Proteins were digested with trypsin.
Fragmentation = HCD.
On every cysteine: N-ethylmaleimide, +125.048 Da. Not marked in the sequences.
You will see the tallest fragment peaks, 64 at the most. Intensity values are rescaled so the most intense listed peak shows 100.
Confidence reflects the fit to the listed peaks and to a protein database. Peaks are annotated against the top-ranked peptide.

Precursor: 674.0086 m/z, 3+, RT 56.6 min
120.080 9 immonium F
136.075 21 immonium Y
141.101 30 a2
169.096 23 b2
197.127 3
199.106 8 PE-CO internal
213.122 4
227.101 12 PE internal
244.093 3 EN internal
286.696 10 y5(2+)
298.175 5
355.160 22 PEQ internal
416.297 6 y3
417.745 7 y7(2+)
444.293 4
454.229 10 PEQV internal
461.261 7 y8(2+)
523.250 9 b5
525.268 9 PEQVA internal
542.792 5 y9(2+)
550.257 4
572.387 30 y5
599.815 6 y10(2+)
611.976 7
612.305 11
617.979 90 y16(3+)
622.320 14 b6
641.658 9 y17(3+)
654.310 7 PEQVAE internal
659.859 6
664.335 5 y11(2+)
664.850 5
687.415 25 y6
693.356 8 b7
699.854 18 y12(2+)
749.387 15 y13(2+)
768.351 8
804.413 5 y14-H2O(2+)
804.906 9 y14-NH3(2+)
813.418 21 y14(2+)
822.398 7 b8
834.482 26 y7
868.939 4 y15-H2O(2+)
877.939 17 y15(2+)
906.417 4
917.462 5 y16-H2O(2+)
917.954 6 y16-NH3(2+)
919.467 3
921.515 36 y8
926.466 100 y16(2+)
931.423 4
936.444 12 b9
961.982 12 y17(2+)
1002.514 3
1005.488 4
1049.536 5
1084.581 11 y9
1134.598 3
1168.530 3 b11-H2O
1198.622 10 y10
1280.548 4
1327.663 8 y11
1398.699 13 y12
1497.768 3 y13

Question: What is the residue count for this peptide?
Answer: 18 amino acid residues.

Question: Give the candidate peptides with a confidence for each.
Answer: PAPEQVAENYSFDGVIRK (0.99)